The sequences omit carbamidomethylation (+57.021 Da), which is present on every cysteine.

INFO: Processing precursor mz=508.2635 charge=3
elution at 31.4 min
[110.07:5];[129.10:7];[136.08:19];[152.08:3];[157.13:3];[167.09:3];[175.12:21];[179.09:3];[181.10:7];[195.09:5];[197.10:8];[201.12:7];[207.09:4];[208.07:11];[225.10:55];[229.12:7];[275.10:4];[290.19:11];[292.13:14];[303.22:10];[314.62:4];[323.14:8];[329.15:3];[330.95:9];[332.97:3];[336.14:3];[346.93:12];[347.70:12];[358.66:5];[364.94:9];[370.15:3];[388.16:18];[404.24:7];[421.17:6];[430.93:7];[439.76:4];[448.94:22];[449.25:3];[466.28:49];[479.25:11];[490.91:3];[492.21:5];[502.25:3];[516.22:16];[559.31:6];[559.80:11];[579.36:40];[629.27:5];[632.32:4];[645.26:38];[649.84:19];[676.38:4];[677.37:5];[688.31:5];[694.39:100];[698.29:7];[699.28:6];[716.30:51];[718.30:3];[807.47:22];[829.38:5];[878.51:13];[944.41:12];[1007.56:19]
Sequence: SHYQEAIDIYKR, probability 99%
Modifications: none | Intensity explained: 85% | Bond coverage: 11 of 11 | Species: Homo sapiens
Peaks accounted for:
[110.07:5] [immonium H];[129.10:7] [unassigned];[136.08:19] [immonium Y];[152.08:3] [unassigned];[157.13:3] [unassigned];[167.09:3] [unassigned];[175.12:21] [y_1];[179.09:3] [unassigned];[181.10:7] [unassigned];[195.09:5] [unassigned];[197.10:8] [a_2];[201.12:7] [internal ID-CO];[207.09:4] [b_2-H2O];[208.07:11] [unassigned];[225.10:55] [b_2];[229.12:7] [internal ID];[275.10:4] [unassigned];[290.19:11] [y_4++];[292.13:14] [internal YQ];[303.22:10] [y_2];[314.62:4] [b_5-NH3++];[323.14:8] [b_5++];[329.15:3] [internal QEA];[330.95:9] [unassigned];[332.97:3] [unassigned];[336.14:3] [unassigned];[346.93:12] [unassigned];[347.70:12] [y_5++];[358.66:5] [b_6++];[364.94:9] [unassigned];[370.15:3] [b_3-H2O];[388.16:18] [b_3];[404.24:7] [y_6++];[421.17:6] [internal YQE];[430.93:7] [unassigned];[439.76:4] [y_7++];[448.94:22] [unassigned];[449.25:3] [y_3-NH3];[466.28:49] [y_3];[479.25:11] [y_11+++];[490.91:3] [unassigned];[492.21:5] [internal YQEA];[502.25:3] [precursor-H2O+++];[516.22:16] [b_4];[559.31:6] [y_9-H2O++];[559.80:11] [y_9-NH3++];[579.36:40] [y_4];[629.27:5] [unassigned];[632.32:4] [unassigned];[645.26:38] [b_5];[649.84:19] [y_10++];[676.38:4] [y_5-H2O];[677.37:5] [y_5-NH3];[688.31:5] [a_6];[694.39:100] [y_5];[698.29:7] [b_6-H2O];[699.28:6] [b_6-NH3];[716.30:51] [b_6];[718.30:3] [unassigned];[807.47:22] [y_6];[829.38:5] [b_7];[878.51:13] [y_7];[944.41:12] [b_8];[1007.56:19] [y_8]

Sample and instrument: Derived from Homo sapiens. Enzyme: trypsin. For these spectra the fragmentation method was HCD.